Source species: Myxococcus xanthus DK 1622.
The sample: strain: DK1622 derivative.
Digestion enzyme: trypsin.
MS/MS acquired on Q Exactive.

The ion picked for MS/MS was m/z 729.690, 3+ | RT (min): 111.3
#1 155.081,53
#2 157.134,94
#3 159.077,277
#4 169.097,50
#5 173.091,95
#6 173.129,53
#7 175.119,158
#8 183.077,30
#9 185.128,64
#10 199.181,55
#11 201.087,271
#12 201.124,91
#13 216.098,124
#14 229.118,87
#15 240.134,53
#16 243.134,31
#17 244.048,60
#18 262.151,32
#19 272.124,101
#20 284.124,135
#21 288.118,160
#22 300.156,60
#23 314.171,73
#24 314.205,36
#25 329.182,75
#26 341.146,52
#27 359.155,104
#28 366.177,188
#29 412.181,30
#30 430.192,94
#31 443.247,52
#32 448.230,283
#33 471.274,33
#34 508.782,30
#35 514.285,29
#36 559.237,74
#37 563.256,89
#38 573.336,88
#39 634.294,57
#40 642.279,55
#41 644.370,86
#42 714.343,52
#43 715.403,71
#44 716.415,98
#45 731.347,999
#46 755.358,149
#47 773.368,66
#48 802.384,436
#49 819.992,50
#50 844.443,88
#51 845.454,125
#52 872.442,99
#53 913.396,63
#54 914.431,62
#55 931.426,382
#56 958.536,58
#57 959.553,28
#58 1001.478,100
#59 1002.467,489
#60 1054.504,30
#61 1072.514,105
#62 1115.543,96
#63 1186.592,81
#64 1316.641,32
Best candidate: SAEAAETLVEALAEAPADWSR, probability 99%
Modifications: none
Calculated monoisotopic mass: 2186.0491 Da
Matched intensity: 82%
Bond coverage: 18 of 20
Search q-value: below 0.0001
From protein: Tetratricopeptide repeat protein (MXAN_6891, Q1CX67)
Position in protein: 172-192
Organism: Myxococcus xanthus
Measured neutral mass: 2186.048 Da
Residues the ladder does not order: S1-A2, T7-L8
Fragment assignments: 157.13 internal AL-CO | 159.08 b2 | 169.10 internal AP | 173.09 internal AE-CO | 175.12 y1 | 183.08 internal AE-H2O | 185.13 internal AL | 201.09 internal AE | 201.12 internal VE-CO | 229.12 internal VE | 240.13 internal APA | 262.15 y2 | 272.12 internal AEA | 284.12 internal PAD | 288.12 b3 | 300.16 internal VEA | 314.17 internal EAL | 314.21 internal TLV | 341.15 b4-H2O | 359.16 b4 | 366.18 y6^2 | 412.18 b5-H2O | 430.19 b5 | 443.25 internal ETLV | 448.23 y3 | 559.24 b6 | 563.26 y4 | 634.29 y5 | 642.28 b7-H2O | 731.35 y6 | 755.36 b8-H2O | 773.37 b8 | 802.38 y7 | 844.44 a9 | 872.44 b9 | 931.43 y8 | 1001.48 b10 | 1002.47 y9 | 1054.50 b11-H2O | 1072.51 b11 | 1115.54 y10 | 1186.59 y11